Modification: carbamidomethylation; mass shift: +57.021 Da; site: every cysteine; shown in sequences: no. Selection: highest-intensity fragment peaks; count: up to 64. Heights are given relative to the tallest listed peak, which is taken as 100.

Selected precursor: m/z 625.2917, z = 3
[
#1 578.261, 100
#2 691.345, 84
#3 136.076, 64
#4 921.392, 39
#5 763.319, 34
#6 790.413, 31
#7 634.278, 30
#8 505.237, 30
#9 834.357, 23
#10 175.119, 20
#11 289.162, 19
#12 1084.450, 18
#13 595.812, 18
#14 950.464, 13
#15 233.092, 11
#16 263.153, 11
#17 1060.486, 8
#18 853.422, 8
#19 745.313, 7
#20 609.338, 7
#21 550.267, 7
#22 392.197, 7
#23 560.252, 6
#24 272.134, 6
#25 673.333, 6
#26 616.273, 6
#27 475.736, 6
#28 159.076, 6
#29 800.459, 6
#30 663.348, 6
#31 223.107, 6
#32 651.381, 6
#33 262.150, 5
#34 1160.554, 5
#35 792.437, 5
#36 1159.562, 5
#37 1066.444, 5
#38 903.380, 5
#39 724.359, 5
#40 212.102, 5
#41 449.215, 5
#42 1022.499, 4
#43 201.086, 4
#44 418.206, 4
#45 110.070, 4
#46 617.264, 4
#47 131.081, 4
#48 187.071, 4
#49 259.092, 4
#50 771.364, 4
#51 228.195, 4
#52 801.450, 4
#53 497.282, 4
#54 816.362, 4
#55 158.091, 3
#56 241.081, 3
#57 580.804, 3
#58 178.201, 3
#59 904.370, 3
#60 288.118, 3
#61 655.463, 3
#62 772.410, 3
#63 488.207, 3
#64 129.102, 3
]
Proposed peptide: [Dimethyl:2H(4)]-TEEGEIVYSAEESENR (90%)
Mods: a deuterated dimethyl label on the N-terminus; Intensity explained: 80%; Bonds covered: 14 of 15; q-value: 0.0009
Fragment matches: 131.08 is int. SA-CO, 136.08 is imm(Y), 158.09 is y(1)-NH3, 159.08 is int. SA, 175.12 is y(1), 187.07 is int. EG, 201.09 is int. AE, 241.08 is int. EE-H2O, 259.09 is int. EE, 263.15 is b(2), 272.13 is y(2)-NH3, 288.12 is int. SAE, 289.16 is y(2), 392.20 is b(3), 418.21 is y(3), 449.22 is b(4), 488.21 is y(4)-NH3, 505.24 is y(4), 550.27 is a(5), 560.25 is b(5)-H2O, 578.26 is b(5), 616.27 is y(5)-H2O, 634.28 is y(5), 663.35 is a(6), 673.33 is b(6)-H2O, 691.35 is b(6), 745.31 is y(6)-H2O, 763.32 is y(6), 772.41 is b(7)-H2O, 790.41 is b(7), 834.36 is y(7), 903.38 is y(8)-H2O, 904.37 is y(8)-NH3, 921.39 is y(8), 1022.50 is b(9)-H2O, 1066.44 is y(9)-H2O, 1084.45 is y(9)

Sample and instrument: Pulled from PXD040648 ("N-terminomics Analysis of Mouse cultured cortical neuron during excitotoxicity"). Biological source: Mus musculus. Sample details: strain: C57BL/6; material: primary cortical neurons (embryonic, 7 days in vitro); medium: neurobasal medium with B27; extract: N-terminal peptide enrichment (TAILS); fraction: fraction 1. Enzyme: trypsin. These are HCD spectra acquired on LTQ Orbitrap.